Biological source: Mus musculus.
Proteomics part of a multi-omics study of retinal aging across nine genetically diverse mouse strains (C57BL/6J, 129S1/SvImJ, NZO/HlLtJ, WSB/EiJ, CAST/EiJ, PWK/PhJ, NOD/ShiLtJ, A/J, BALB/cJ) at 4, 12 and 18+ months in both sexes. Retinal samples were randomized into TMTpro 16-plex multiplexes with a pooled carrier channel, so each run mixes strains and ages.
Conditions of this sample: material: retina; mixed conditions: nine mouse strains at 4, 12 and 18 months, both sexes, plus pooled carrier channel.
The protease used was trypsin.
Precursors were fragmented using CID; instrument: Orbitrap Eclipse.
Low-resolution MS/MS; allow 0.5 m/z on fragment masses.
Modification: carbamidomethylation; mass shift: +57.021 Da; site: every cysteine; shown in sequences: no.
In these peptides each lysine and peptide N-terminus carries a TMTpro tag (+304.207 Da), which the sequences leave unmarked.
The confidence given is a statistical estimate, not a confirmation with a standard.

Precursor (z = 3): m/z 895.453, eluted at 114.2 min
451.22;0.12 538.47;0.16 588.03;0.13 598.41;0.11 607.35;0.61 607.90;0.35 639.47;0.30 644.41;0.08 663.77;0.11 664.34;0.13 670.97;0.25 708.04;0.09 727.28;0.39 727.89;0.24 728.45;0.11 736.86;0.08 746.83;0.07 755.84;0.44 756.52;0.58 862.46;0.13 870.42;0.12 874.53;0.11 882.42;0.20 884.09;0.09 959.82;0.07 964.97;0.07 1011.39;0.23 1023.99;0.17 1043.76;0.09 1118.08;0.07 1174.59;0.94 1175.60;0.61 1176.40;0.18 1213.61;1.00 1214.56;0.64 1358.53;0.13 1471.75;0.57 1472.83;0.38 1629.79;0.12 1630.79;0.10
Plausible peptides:
1) FELSDDYPSLPSM[+15.9949]GWTSK: good
Mods: oxidation on M13
Elemental formula: C109[13C]14H184N22[15N]4O38S
Monoisotopic mass: 2683.3337 Da
Explained intensity: 72%
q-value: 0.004
Order taken from the database: F1-D6, P8-S9, P11-M13, G14-W15
Interpreted peaks:
451.22	y1
538.47	y2
639.47	y3
882.42	y5
1213.61	y8
607.35	y8 2+
664.34	y9 2+
755.84	y11 2+
1011.39	b6
1174.59	b7
588.03	b7 2+
1358.53	b9
1471.75	b10
736.86	b10 2+
746.83	y11-H2O 2+
1043.76	y16-H2O 2+
670.97	b9-H2O 2+
727.28	b10-H2O 2+
1175.60	b7 13C
1214.56	y8 13C
1472.83	b10 13C